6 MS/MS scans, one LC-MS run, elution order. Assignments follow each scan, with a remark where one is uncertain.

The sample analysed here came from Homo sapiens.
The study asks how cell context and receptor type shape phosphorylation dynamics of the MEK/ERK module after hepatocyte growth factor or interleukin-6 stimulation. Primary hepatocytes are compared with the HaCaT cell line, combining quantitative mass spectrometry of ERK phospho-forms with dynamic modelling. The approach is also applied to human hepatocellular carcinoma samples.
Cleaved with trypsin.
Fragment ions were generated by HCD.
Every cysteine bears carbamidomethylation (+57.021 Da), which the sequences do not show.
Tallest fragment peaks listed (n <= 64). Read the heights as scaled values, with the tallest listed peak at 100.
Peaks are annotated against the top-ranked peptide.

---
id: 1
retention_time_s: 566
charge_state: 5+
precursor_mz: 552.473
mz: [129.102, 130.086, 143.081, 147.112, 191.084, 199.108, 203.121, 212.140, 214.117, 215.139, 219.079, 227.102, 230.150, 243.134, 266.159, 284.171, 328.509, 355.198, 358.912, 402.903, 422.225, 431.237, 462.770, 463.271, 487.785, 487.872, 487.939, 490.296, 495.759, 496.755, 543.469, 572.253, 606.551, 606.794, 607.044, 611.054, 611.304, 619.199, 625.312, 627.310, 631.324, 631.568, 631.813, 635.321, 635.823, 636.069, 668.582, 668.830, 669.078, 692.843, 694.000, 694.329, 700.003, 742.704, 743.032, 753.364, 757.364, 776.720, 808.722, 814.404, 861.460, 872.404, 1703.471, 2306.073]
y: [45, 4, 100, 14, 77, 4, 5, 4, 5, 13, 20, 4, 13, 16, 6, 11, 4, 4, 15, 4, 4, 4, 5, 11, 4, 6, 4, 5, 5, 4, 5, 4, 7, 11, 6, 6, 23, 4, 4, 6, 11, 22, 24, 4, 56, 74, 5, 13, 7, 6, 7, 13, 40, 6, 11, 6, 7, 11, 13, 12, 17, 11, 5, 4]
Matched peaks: y1 +K = 147.112, y2 +H = 284.171, y7++ = 462.770, y11++ = 692.843, y12++ +E = 757.364, y14++ +TE = 872.404, y17+++ +PEK = 700.003, y18+++ +K = 742.704, y20+++ +NT = 814.404, b2 +SM = 219.079, y1-H2O = 129.102, y1-NH3 = 130.086, y2-H2O = 266.159, a2 = 191.084, internal KPE = 355.198, y18+++ isotope = 743.032
Peptide: SMVNTKPEKTEEDSEEVREQKHK
Confidence: high, 99%
Next best: none in contention
Backbone bonds with an ion: 10 of 22 | Measured neutral mass: 2757.329 Da

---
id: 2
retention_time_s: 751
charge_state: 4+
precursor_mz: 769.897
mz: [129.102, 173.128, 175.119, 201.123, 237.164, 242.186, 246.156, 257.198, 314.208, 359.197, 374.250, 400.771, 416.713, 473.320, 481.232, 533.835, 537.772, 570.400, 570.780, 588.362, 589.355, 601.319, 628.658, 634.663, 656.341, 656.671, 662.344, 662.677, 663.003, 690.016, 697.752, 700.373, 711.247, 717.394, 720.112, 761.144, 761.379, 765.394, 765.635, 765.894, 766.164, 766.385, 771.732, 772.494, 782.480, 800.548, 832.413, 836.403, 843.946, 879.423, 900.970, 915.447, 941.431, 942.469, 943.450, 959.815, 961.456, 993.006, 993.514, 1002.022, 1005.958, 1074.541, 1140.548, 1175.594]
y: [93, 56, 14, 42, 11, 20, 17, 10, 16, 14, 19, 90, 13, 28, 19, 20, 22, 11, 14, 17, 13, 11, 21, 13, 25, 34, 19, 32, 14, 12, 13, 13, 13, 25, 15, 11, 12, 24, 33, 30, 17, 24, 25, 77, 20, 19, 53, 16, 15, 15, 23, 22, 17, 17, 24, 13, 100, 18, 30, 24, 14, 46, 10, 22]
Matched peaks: y1 +R = 175.119, y2 +A = 246.156, y3 +K = 374.250, y4 +V = 473.320, y4++ = 237.164, y6 +ED = 717.394, y6++ = 359.197, y7 +D = 832.413, y7++ = 416.713, y8 +E = 961.456, y8++ = 481.232, y9 +I = 1074.541, y9++ = 537.772, y10 +T = 1175.594, y17++ = 941.431, y18++ +E = 1005.958, y23+++ = 836.403, b2 +SL = 201.123, b3 +L = 314.208, b5 +KK = 570.400, b7 +PD = 782.480, b10++ +GVK = 533.835, b16++ = 843.946, b17++ +N = 900.970, b18+++ +T = 634.663, b19++ +T = 1002.022, y6-NH3 = 700.373, y8-H2O = 943.450, b11-H2O++ = 589.355, b19-H2O++ = 993.006, b19-NH3++ = 993.514, a2 = 173.128, p-H2O++++ = 765.394, p-NH3++++ = 765.635, internal LK = 242.186, internal KK = 257.198
Peptide: SLLKKPDGVKESTESSNTTIEDEDVKAR
Confidence: high, 99%
Next best: none in contention
Backbone bonds with an ion: 17 of 27 | Measured neutral mass: 3075.559 Da

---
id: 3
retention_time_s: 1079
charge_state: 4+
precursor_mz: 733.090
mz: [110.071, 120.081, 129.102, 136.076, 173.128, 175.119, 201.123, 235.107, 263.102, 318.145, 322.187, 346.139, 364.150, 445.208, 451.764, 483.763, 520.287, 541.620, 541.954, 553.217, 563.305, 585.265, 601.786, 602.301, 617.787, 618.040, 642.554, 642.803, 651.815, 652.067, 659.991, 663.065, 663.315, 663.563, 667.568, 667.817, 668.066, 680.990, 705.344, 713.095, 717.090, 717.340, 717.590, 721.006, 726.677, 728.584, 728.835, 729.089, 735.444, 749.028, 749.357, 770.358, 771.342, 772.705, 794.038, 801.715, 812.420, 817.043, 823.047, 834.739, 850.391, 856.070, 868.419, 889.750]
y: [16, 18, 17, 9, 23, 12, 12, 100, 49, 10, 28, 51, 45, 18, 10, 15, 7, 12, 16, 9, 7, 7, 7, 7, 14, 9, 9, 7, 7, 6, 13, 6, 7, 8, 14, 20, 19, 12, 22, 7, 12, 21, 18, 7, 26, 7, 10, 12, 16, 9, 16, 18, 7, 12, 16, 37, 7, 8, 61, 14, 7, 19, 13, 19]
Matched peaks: y1 +R = 175.119, y2 +F = 322.187, y7++ = 483.763, y12+++ = 541.620, y16+++ = 680.990, y17+++ +H = 726.677, y18+++ +M = 770.358, y19+++ +A = 794.038, y20+++ +S = 823.047, y21+++ +V = 856.070, y22+++ +T = 889.750, y22++++ = 667.568, b2 +DF = 263.102, b3 +T = 364.150, y7-CH4SO++ = 451.764, b3-H2O = 346.139, b4-H2O = 445.208, a2 = 235.107, p-CH4SO++++ = 717.090, p-H2O++++ = 728.584, p-NH3++++ = 728.835, internal TV-CO = 173.128, internal TV = 201.123, imm(H) = 110.071, imm(F) = 120.081, y12+++ isotope = 541.954, y22++++ isotope = 667.817, y22++++ 2nd isotope = 668.066, p-CH4SO++++ isotope = 717.340, p-CH4SO++++ 2nd isotope = 717.590, p-NH3++++ isotope = 729.089
Peptide: DFTVSAMHGDMDQKERDVIM(ox)REFR
Confidence: medium, 70%
Next best: DFTVSAMHGDM(ox)DQKERDVIMREFR (very low, 10%); DFTVSAM(ox)HGDMDQKERDVIMREFR (very low, 10%)
Positional isomers that this scan does not fully resolve.
Measured neutral mass: 2928.331 Da

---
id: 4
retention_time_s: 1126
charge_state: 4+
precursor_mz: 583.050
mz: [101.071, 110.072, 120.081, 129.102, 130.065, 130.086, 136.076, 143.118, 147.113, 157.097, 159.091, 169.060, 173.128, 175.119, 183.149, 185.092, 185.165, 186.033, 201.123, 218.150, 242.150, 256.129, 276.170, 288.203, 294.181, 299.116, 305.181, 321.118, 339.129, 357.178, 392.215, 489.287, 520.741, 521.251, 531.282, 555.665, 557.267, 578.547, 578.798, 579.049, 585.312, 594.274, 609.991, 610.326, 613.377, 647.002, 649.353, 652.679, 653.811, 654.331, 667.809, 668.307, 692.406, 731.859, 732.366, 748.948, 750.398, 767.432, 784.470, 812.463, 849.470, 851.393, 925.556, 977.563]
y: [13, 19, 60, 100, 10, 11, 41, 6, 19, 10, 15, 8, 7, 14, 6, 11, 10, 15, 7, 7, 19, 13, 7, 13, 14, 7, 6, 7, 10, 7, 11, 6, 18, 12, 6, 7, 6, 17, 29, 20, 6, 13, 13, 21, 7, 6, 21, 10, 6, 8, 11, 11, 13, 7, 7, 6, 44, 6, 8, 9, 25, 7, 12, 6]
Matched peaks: y1 +K = 147.113, y2 +A = 218.150, y3 +S = 305.181, y4 +S = 392.215, y7 +GSL = 649.353, y8 +T = 750.398, y9 +V = 849.470, y10 +K = 977.563, y10++ = 489.287, y17+++ = 609.991, y18+++ +Q = 652.679, y1-H2O = 129.102, y1-NH3 = 130.086, y2-NH3 = 201.123, b2-NH3 = 169.060, b10-H2O++ = 520.741, b11-H2O++ = 594.274, b12-H2O++ = 667.809, b12-NH3++ = 668.307, b13-H2O++ = 731.859, a1 = 101.071, p-H2O++++ = 578.547, p-NH3++++ = 578.798, internal FK = 276.170, imm(F) = 120.081, p-NH3++++ isotope = 579.049, y17+++ isotope = 610.326, b13-H2O++ isotope = 732.366
Peptide: QGSTQGRLDDFFKVTGSLSSAK
Confidence: fairly high, 90%
Next best: none in contention
Backbone bonds with an ion: 10 of 21 | Measured neutral mass: 2328.171 Da

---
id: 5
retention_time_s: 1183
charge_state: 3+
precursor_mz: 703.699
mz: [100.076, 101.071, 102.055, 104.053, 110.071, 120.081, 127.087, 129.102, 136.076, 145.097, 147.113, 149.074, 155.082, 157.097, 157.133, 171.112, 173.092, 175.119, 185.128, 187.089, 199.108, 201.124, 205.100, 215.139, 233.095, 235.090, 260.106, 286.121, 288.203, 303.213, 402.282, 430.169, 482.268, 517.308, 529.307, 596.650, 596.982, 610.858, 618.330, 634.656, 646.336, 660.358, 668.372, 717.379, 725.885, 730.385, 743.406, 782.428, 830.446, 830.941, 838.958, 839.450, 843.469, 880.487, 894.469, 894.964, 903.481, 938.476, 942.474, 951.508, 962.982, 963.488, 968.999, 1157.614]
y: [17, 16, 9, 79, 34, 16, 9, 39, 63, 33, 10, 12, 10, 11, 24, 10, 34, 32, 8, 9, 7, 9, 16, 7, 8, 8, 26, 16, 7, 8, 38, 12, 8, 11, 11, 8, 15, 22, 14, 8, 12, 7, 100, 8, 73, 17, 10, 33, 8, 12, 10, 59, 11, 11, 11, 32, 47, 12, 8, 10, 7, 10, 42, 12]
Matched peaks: y1 +R = 175.119, y3 +KV = 402.282, y4 +D = 517.308, y7 +SYL = 880.487, y10++ +RLA = 610.858, y11++ +D = 668.372, y12++ +N(deam) = 725.885, y13++ +L = 782.428, y14++ +N = 839.450, y15++ +Q = 903.481, y16++ +M = 968.999, y16+++ = 646.336, b2 +AT = 173.092, y14-H2O++ = 830.446, y14-NH3++ = 830.941, y15-H2O++ = 894.469, y15-NH3++ = 894.964, b2-H2O = 155.082, b3-H2O = 286.121, a2 = 145.097, internal LA-CO = 157.133, internal LA = 185.128, internal TM-CO = 205.100, internal TM = 233.095, internal MQ = 260.106, imm(Q) = 101.071, imm(M) = 104.053, imm(Y) = 136.076
Peptide: ATMQNLN(deam)DRLASYLDKVR
Confidence: high, 99%
Next best: none in contention
Backbone bonds with an ion: 11 of 17 | Measured neutral mass: 2108.075 Da

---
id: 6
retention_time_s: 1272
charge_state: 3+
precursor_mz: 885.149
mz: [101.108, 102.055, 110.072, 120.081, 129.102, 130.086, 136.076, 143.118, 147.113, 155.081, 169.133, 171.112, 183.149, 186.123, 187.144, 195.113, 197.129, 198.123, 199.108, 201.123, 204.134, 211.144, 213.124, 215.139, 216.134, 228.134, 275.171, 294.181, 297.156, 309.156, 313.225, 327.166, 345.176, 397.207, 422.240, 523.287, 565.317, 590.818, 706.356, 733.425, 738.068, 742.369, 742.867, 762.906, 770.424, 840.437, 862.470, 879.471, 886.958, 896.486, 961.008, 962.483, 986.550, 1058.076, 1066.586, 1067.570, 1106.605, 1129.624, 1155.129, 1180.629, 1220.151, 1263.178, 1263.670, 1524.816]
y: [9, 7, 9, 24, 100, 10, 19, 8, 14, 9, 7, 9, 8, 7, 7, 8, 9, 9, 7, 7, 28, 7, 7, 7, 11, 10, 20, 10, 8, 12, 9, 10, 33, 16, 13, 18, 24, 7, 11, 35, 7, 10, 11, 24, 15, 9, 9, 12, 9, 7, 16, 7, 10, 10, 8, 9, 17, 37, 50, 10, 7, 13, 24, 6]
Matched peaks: y1 +K = 147.113, y2 +G = 204.134, y3 +A = 275.171, y4 +F = 422.240, y5 +T = 523.287, y7 +PI = 733.425, y8 +E = 862.470, y11 +PGL = 1129.624, y11++ = 565.317, y19++ = 1058.076, y20++ +P = 1106.605, y21++ +P = 1155.129, y21+++ = 770.424, y23++ +SE = 1263.178, b2 +KS = 216.134, b3 +E = 345.176, b13 = 1524.816, b13++ = 762.906, b16++ +PGL = 896.486, b17++ +E = 961.008, y1-H2O = 129.102, y1-NH3 = 130.086, y2-H2O = 186.123, b2-H2O = 198.123, b2-NH3 = 199.108, b3-H2O = 327.166, a1 = 101.108, p-NH3+++ = 879.471, internal GL-CO = 143.118, internal PG = 155.081, internal GL = 171.112, internal PL-CO = 183.149, internal IT-CO = 187.144, internal PP = 195.113, internal IT-H2O = 197.129, internal PL = 211.144, internal IT = 215.139, internal EIPG = 397.207, imm(E) = 102.055, imm(F) = 120.081, imm(Y) = 136.076, y23++ isotope = 1263.670
Peptide: KSEPPPLDRVYEIPGLEPITFAGK
Confidence: high, 99%
Next best: none in contention
Backbone bonds with an ion: 13 of 23 | Measured neutral mass: 2652.425 Da